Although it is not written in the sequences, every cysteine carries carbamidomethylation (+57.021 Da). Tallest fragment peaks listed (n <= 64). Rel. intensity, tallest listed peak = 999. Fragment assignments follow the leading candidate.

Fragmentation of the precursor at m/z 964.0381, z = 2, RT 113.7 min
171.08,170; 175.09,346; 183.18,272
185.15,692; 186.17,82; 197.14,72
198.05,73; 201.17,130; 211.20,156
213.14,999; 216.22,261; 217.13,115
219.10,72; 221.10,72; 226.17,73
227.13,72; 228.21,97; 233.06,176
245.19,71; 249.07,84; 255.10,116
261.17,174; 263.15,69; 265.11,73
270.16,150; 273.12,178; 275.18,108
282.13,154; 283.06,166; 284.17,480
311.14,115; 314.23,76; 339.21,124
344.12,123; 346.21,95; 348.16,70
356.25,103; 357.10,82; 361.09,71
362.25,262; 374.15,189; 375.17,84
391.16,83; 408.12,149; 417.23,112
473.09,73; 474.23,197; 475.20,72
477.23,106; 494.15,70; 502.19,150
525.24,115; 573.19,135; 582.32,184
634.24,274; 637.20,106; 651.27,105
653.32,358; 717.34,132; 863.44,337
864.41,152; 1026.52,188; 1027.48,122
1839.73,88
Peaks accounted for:
m/z 275.18: y2
m/z 362.25: y3
m/z 525.24: y4
m/z 582.32: y5
m/z 653.32: y6
m/z 863.44: y8
m/z 1026.52: y9
m/z 213.14: b2
m/z 284.17: b3
m/z 344.12: y3-H2O
m/z 185.15: a2
m/z 637.20: b7-H2O or y11^2+
m/z 864.41: y8 iso1
m/z 1027.48: y9 iso1
Best candidate: LVAVGNTFVYPIAGYSKK
Probability correct: 99%
PTMs: none
Chemical formula: C92H143N21O24
Calculated monoisotopic mass: 1926.0615 Da
Intensity explained: 40%
Backbone bonds with an ion: 9 of 17
Organism: Escherichia coli
Neutral mass: 1926.062 Da
Residues the ladder does not order: L1-V2, V4-V9, P11-I12

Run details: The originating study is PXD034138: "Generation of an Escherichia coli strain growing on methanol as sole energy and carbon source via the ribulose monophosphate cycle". The biological source of the sample is Escherichia coli. The study compares the proteome of an ancestral methanol-dependent Escherichia coli strain (BW25113 ΔfrmA ΔtpiA expressing mdh, hps and phi) grown on methanol plus pyruvate with that of an evolved synthetic methylotroph grown on methanol alone. Five biological replicate cultures per strain were harvested at mid-exponential phase and analysed by label-free proteomics. Recorded for this sample: material: cells. Peptides were produced with trypsin as the protease. Spectra from Orbitrap Fusion Lumos. Fragments were measured at unit resolution, so match them within 0.5 m/z.